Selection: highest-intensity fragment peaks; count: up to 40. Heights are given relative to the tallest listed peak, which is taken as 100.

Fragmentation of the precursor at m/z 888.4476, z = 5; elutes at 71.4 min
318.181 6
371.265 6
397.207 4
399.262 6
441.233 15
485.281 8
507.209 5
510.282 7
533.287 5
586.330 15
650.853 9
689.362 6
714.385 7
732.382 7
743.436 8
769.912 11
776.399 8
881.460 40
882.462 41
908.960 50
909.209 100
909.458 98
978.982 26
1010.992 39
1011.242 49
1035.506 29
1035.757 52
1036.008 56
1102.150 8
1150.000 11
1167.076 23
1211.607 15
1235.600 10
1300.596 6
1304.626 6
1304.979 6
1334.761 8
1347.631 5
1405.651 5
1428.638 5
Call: LSVVEYDPGTHDLKTLSLHYFEEPELRDGFVQNVHTPR (60%)
Precursor neutral mass: 4437.202 Da
Peak labels: y(19)++ = 1167.076; y(31)+++ = 1211.607; y(13)++ = 769.912; y(20)++ = 1235.600; y(4) = 510.282; a(4) = 371.265; b(4) = 399.262

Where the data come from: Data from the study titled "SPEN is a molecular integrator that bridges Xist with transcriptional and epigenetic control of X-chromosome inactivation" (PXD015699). The origin of the sample is Mus musculus. Sample conditions: material: nuclear extract; extract: GFP-trap immunoprecipitate. The proteins had been digested by trypsin. MS/MS on Q Exactive HF-X, fragmentation by HCD.